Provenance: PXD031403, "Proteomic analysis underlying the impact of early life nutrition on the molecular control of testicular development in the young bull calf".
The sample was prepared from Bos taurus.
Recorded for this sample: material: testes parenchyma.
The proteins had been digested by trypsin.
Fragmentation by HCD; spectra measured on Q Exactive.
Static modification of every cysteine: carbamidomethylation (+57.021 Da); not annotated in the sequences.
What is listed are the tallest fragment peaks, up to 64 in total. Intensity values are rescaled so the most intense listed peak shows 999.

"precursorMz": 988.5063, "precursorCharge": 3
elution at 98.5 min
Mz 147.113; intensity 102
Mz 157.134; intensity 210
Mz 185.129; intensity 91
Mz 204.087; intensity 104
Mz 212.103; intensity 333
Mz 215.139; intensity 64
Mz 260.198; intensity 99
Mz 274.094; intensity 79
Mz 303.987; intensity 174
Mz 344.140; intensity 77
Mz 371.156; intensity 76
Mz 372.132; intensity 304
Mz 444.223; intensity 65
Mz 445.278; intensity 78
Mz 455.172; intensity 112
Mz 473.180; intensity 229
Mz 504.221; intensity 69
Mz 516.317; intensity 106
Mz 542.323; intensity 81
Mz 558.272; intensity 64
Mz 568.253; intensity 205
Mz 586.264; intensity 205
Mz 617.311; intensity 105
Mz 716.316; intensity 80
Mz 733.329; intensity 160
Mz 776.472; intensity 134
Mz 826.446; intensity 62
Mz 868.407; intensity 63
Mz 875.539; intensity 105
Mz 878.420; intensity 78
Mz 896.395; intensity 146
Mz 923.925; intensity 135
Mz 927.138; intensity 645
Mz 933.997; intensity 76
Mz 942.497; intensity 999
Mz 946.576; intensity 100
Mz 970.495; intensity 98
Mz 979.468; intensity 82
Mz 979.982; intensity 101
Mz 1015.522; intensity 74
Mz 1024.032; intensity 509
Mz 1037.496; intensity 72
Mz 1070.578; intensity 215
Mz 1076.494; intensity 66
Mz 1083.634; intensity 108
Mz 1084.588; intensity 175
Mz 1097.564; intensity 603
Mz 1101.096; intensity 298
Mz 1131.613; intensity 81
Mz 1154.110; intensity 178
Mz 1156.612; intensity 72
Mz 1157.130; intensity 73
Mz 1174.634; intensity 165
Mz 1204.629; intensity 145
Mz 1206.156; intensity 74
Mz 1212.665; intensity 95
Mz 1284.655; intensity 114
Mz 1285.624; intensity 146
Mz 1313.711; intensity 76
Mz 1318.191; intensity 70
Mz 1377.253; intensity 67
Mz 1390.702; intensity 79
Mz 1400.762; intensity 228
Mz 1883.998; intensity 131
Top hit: AIPNCTIFYPSDAISTEHAVFLAANIK
Estimated confidence: 99%
Molecular formula: C135H207N33O40S
Calculated monoisotopic mass: 2962.4899 Da
Explained intensity: 63%
Cleavages seen: 18 of 26
Organism: Bos taurus
Ions assigned: 147.113 = y1, 157.134 = a2, 185.129 = b2, 212.103 = int(PN), 215.139 = int(TI), 260.198 = y2, 371.156 = int(PSDA), 372.132 = int(PNC), 445.278 = y4, 473.180 = int(PNCT), 516.317 = y5, 542.323 = y10^2+, 586.264 = int(PNCTI), 776.472 = y7, 875.539 = y8, 927.138 = y25^3+, 933.997 = y18-NH3^2+, 942.497 = y18^2+, 946.576 = y9, 1015.522 = y19-NH3^2+, 1024.032 = y19^2+, 1083.634 = y10, 1097.564 = y20^2+, 1154.110 = y21^2+, 1204.629 = y22^2+, 1212.665 = y11, 1284.655 = y23^2+, 1313.711 = y12, 1400.762 = y13, 1883.998 = y18